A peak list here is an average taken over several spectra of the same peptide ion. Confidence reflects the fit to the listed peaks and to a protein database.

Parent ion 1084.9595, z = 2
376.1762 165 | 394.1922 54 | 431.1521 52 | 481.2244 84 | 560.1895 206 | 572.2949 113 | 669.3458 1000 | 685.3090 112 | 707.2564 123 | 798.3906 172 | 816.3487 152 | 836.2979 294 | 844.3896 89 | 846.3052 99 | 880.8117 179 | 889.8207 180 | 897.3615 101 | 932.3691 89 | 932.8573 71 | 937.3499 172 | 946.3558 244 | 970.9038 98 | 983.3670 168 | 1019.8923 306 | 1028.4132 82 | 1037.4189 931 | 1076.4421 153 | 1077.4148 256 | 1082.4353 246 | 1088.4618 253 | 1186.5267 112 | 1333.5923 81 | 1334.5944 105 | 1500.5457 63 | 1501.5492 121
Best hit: WEDEFEFVC[Carbamidomethyl]EEPPVNDK
How sure: 99%
Not ruled out: nothing close
Formula: C97H133N21O34S
Cleavages seen: 10 of 16
Explained peaks:
- y6, 669.3458
- b6, 836.2979
- b8, 1082.4353
- b4, 560.1895
- y7, 798.3906
- b7, 983.3670
- y3, 376.1762
- prec-17^2, 1076.4421
- b5, 707.2564
- y5, 572.2949
- y10, 1186.5267
- y11 iso1, 1334.5944
- y11, 1333.5923
- b11, 1500.5457
- b3, 431.1521

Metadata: The sample derives from Zea mays. Method used for fragmentation: CID.